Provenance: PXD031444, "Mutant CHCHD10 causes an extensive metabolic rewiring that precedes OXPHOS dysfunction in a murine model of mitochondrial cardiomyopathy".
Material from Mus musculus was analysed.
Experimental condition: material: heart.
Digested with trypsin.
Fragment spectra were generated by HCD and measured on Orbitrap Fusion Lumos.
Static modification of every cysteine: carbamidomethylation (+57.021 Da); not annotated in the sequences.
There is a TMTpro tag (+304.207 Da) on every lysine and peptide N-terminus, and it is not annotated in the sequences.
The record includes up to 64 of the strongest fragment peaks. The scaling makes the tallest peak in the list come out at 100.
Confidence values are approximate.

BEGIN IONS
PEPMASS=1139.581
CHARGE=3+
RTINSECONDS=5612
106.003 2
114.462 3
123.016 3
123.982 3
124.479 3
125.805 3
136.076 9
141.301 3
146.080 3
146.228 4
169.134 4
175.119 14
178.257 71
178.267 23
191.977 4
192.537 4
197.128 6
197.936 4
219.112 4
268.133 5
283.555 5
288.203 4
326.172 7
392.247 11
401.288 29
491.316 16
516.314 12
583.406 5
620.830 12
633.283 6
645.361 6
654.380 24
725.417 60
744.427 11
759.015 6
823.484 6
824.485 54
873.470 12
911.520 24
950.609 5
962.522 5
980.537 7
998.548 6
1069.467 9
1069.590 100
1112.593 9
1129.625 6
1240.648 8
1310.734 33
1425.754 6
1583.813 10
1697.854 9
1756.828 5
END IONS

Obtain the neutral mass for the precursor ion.
3415.721 Da, the result of (m/z minus 1.00728) times 3.

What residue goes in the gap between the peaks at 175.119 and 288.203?
The interval measures 113.084 and matches leucine or isoleucine (L/I), residue mass 113.084.

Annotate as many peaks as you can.
* 1069.590 = y9
* 725.417 = b4
* 824.485 = b5
* 1310.734 = y12
* 401.288 = y3
* 654.380 = b3
* 911.520 = b6
* 491.316 = b2
* 175.119 = y1
* 873.470 = y7
* 516.314 = y4
* 392.247 = b1
* 744.427 = y6
* 1112.593 = b8
* 136.076 = Y immonium
* 1240.648 = b9
* 326.172 = int. PVE
* 980.537 = b7-18
* 1425.754 = y13
* 998.548 = b7
* 197.128 = int. PV
* 645.361 = y5
* 169.134 = int. PV-28
* 288.203 = y2

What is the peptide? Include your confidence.
SVYAVSSNQNTTYNGTDGLAPVEVEDLLR (99%)

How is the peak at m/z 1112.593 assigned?
The annotation at m/z 1112.593 is b8, which stands for the first 8 residues (SVYAVSSN), charge 1+.

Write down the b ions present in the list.
b1, b2, b3, b4, b5, b6, b7, b8 and b9.